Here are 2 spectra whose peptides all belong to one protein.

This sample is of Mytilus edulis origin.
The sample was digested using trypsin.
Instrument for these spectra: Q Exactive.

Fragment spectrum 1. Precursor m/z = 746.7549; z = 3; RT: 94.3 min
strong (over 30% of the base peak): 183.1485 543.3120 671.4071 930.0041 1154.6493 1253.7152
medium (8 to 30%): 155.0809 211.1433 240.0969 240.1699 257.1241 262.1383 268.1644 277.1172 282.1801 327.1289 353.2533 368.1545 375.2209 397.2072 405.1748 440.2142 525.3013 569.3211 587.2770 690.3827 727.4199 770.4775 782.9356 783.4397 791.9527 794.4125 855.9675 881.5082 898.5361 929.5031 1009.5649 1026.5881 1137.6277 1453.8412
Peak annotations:
* 155.0809 = int(GP)
* 183.1485 = int(PI-CO)
* 211.1433 = int(PI)
* 240.1699 = a_3
* 257.1241 = int(QQ)
* 262.1383 = y_2
* 268.1644 = b_3
* 277.1172 = int(FE)
* 282.1801 = int(PAL)
* 375.2209 = y_3
* 397.2072 = int(PALD)
* 405.1748 = int(FEQ)
* 525.3013 = y_5-H2O
* 543.3120 = y_5
* 569.3211 = y_10-NH3 2+
* 671.4071 = y_6
* 727.4199 = y_13 2+
* 770.4775 = y_7
* 782.9356 = y_14-NH3 2+
* 783.4397 = y_14-NH3 2+ iso1
* 855.9675 = y_15 2+
* 881.5082 = y_8-NH3
* 898.5361 = y_8
* 929.5031 = y_16 2+
* 930.0041 = y_16 2+ iso1
* 1009.5649 = y_9-NH3
* 1026.5881 = y_9
* 1137.6277 = y_10-NH3
* 1154.6493 = y_10
* 1253.7152 = y_11
* 1453.8412 = y_13
First choice: LGPIFEQSLVQQQVKPALDK - high

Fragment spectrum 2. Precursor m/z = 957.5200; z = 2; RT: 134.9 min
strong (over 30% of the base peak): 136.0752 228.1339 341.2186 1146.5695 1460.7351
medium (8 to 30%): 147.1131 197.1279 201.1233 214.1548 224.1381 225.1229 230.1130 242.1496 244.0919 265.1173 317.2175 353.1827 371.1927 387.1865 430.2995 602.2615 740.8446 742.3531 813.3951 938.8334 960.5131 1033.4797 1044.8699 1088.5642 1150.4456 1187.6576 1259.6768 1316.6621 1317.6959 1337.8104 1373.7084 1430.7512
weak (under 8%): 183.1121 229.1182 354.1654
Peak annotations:
* 147.1131 = y_1
* 183.1121 = int(IS-H2O)
* 201.1233 = int(IS)
* 228.1339 = b_2
* 229.1182 = int(LD)
* 244.0919 = int(NE)
* 317.2175 = y_3
* 341.2186 = b_3
* 430.2995 = y_4
* 1146.5695 = y_10
* 1259.6768 = y_11
* 1373.7084 = y_12
* 1460.7351 = y_13
First choice: LNIISNLDC(+57.02)VNEVIGIK - high

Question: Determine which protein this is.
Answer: PPP2R1 (MEDL_18383, A0A8S3R522).

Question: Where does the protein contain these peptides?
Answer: LNIISNLDCVNEVIGIK (383-399), LGPIFEQSLVQQQVKPALDK (548-567).

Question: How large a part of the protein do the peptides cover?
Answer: 37 of the 630 residues, or 6%.